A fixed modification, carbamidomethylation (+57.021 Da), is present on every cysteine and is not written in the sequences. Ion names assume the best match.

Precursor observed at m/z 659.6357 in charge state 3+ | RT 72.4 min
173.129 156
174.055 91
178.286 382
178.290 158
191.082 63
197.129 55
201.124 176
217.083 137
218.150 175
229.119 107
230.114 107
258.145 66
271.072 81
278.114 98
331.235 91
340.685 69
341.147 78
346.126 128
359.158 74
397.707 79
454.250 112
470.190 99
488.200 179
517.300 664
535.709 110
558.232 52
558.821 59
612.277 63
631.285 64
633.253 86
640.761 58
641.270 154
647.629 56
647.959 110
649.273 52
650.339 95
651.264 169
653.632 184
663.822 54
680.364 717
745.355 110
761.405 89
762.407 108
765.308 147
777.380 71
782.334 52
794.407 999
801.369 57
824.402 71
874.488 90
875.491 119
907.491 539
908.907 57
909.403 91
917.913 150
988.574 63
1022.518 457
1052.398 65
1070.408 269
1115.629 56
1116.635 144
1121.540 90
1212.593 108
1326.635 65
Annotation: 201.124 (y2-17), 217.083 (internal SE), 218.150 (y2), 229.119 (internal DL), 230.114 (b3), 278.114 (internal YN), 331.235 (y3), 340.685 (y6^2), 341.147 (b4-18), 346.126 (internal SEE), 359.158 (b4), 397.707 (y7^2), 454.250 (y8^2), 470.190 (b5-18), 488.200 (b5), 517.300 (y5), 612.277 (y15^3), 633.253 (b6-18), 651.264 (b6), 653.632 (prec-18^3), 663.822 (y11^2), 680.364 (y6), 745.355 (y12^2), 765.308 (b7), 777.380 (y7-17), 794.407 (y7), 801.369 (y13-17^2), 907.491 (y8), 908.907 (y15-18^2), 909.403 (y15-17^2), 917.913 (y15^2), 1022.518 (y9), 1052.398 (b9-18), 1070.408 (b9), 1212.593 (y10), 1326.635 (y11)
Best match: AASEEYNW(+3.99)DLNYGEIAK
P(correct): 90%
Modified residues: oxidation to kynurenine on W8; Molecular formula: C87H125N21O32; Monoisotopic mass: 1975.8800 Da; Mass error: +2.7 ppm; Share of listed intensity explained: 71%; Bonds covered: 13 of 16; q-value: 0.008; From protein: 6-phosphogluconate dehydrogenase, decarboxylating (gnd, P00350); Taxon: Escherichia coli; Neutral mass: 1975.885 Da; Residues the ladder does not order: G13-E14, A16-K17

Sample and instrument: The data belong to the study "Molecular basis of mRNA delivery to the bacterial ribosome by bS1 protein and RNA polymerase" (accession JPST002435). The sample was taken from Escherichia coli. Protease: trypsin. Measured on Orbitrap Fusion Lumos (HCD).